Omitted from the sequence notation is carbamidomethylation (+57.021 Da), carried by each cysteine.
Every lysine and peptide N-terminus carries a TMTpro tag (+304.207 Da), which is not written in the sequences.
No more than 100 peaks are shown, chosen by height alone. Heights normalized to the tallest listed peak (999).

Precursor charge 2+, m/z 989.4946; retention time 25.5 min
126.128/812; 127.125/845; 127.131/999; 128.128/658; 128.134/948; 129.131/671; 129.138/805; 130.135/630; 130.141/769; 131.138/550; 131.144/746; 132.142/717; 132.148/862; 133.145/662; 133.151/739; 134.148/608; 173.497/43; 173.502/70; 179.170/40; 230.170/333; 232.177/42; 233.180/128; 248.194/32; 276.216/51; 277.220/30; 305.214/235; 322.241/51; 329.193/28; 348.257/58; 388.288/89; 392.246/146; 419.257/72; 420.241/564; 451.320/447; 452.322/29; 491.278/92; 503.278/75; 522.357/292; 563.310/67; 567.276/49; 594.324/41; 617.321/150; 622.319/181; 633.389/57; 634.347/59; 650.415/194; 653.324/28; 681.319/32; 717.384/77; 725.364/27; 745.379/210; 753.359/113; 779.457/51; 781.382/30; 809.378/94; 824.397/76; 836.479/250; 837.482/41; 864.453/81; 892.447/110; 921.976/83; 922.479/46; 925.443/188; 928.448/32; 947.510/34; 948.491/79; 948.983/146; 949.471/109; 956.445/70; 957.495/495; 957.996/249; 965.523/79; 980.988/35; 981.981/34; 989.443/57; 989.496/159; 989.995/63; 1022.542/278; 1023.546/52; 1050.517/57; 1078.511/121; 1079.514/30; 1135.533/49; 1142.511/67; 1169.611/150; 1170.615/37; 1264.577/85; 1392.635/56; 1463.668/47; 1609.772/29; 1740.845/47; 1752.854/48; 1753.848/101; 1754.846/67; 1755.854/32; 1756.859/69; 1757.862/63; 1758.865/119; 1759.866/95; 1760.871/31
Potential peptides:
  DM[+15.9949]NQFGEGEQAK	99%
PTMs: oxidation on M2
Precursor mass error: -0.6 ppm
Share of listed intensity explained: 85%
Cleavages seen: 11 of 11
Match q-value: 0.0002
Protein: Vigilin (Hdlbp, Q9Z1A6)
Residues the ladder does not order: none
Fragment matches: 127.13 is reporter ion, 128.13 is reporter ion, 132.15 is reporter ion, 127.13 is reporter ion, 126.13 is reporter ion, 129.14 is reporter ion, 130.14 is reporter ion, 131.14 is reporter ion, 133.15 is reporter ion, 132.14 is reporter ion, 129.13 is reporter ion, 133.15 is reporter ion, 128.13 is reporter ion, 130.14 is reporter ion, 134.15 is reporter ion, 420.24 is b1, 131.14 is reporter ion, 957.50 is precursor-CH4SO^2+, 451.32 is y1, 522.36 is y2, 1022.54 is y7, 836.48 is y5, 958.00 is precursor-CH4SO^2+ isotope, 305.21 is whole tag, 745.38 is b4-CH4SO, 650.42 is y3, 989.50 is precursor^2+, 1169.61 is y8, 617.32 is b3-CH4SO, 392.25 is a1, 1078.51 is b7-CH4SO, 892.45 is b5-CH4SO, 949.47 is b6-CH4SO, 809.38 is b4, 1264.58 is b9-CH4SO, 948.49 is y6-NH3, 965.52 is y6, 503.28 is b2-CH4SO, 956.45 is b5, 1142.51 is b7, 990.00 is precursor^2+ isotope, 633.39 is y3-NH3, 1392.64 is b10-CH4SO, 1023.55 is y7 isotope, 779.46 is y4, 567.28 is b2, 1135.53 is b8-CH4SO, 1463.67 is b11-CH4SO, 837.48 is y5 isotope, 1170.62 is y8 isotope, 980.99 is precursor-NH3^2+, 947.51 is y6-H2O, 928.45 is a5, 681.32 is b3, 781.38 is a4, 1079.51 is b7-CH4SO isotope, 452.32 is y1 isotope, 653.32 is a3

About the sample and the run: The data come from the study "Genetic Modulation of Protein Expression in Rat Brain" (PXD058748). The sample was obtained from Rattus norvegicus. Sample conditions: material: whole brain. The proteins had been digested by trypsin. Run on Orbitrap Fusion, fragmented with HCD.